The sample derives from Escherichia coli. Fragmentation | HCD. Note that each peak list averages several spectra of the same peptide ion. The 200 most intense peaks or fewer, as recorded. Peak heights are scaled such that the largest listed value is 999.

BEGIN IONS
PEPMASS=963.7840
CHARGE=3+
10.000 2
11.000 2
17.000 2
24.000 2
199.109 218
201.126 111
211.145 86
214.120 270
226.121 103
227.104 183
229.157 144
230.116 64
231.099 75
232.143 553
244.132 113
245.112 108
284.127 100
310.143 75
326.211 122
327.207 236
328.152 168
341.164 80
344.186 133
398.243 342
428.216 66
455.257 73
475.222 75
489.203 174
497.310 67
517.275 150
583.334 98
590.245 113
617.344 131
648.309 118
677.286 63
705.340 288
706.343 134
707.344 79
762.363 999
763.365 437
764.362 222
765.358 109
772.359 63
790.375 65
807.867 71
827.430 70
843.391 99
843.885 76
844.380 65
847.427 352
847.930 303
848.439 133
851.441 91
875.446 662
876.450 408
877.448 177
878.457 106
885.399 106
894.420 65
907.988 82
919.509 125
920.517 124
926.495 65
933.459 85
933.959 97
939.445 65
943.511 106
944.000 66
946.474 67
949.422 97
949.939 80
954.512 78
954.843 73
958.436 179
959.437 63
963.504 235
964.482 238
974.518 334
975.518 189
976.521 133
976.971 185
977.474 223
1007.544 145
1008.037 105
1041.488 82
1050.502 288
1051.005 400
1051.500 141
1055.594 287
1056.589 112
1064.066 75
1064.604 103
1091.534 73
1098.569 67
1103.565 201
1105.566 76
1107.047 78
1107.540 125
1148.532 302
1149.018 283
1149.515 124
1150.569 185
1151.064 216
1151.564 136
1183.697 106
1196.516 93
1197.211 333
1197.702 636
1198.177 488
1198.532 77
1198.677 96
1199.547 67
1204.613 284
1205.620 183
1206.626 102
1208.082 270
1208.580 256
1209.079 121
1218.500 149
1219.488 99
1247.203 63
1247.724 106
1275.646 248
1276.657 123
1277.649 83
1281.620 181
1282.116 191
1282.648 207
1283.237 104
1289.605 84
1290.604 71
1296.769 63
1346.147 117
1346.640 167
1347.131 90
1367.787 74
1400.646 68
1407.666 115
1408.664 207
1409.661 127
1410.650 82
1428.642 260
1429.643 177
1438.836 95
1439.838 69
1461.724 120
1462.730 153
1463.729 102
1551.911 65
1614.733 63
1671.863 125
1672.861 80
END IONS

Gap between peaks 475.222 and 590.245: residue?
That is a gap of 115.023, so it matches aspartate (D) (residue mass 115.027).

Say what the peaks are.
232.14 -> y2, 517.28 -> y5, 648.31 -> y6, 705.34 -> y7, 762.36 -> y8, 875.45 -> y9, 974.52 -> y10, 1103.57 -> y11, 1204.61 -> y12, 1275.65 -> y13, 1461.72 -> y14, 1671.86 -> y16, 933.46 -> y18++, 976.97 -> y19++, 1050.50 -> y20++, 1107.05 -> y21++, 1150.57 -> y22++, 1208.08 -> y23++, 1281.62 -> y24++, 1346.15 -> y25++, 199.11 -> b2, 328.15 -> b3, 475.22 -> b4, 590.25 -> b5, 677.29 -> b6, 790.38 -> b7, 1218.50 -> b11, 1428.64 -> b13, 1614.73 -> b14, 827.43 -> y16-H2O++, 1041.49 -> y20-H2O++, 310.14 -> b3-H2O, 772.36 -> b7-H2O, 1400.65 -> a13, 201.13 -> SL internal, 211.15 -> PI internal, 227.10 -> PE internal, 231.10 -> TE internal, 327.21 -> VIGG internal, 489.20 -> PEFD internal, 706.34 -> y7 isotope, 707.34 -> y7 2nd isotope, 763.37 -> y8 isotope, 764.36 -> y8 2nd isotope, 765.36 -> y8 3rd isotope, 876.45 -> y9 isotope, 877.45 -> y9 2nd isotope, 878.46 -> y9 3rd isotope, 933.96 -> y18++ isotope, 975.52 -> y10 isotope, 976.52 -> y10 2nd isotope, 977.47 -> y19++ isotope, 1051.01 -> y20++ isotope, 1051.50 -> y20++ 2nd isotope, 1107.54 -> y21++ isotope, 1151.06 -> y22++ isotope, 1151.56 -> y22++ 2nd isotope, 1205.62 -> y12 isotope, 1206.63 -> y12 2nd isotope, 1208.58 -> y23++ isotope, 1209.08 -> y23++ 2nd isotope, 1219.49 -> b11 isotope, 1276.66 -> y13 isotope, 1277.65 -> y13 2nd isotope, 1282.12 -> y24++ isotope, 1346.64 -> y25++ isotope, 1347.13 -> y25++ 2nd isotope, 1429.64 -> b13 isotope, 1462.73 -> y14 isotope, 1463.73 -> y14 2nd isotope, 1672.86 -> y16 isotope

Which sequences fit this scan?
{"TPEFDSLFSGDPIWATEVIGGMGLDGR and a sodium ion in place of a proton (+21.982 Da), position not fixed by the fragments": "99%"}

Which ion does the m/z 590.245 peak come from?
The ion at m/z 590.245 is b5, corresponding to the first 5 residues (TPEFD), charge 1+.

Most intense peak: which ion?
It is y8 at m/z 762.363: the last 8 residues (GGMGLDGR), charge 1+.

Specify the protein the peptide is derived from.
PFL-like enzyme TdcE (tdcE, P42632), residues 325 to 351.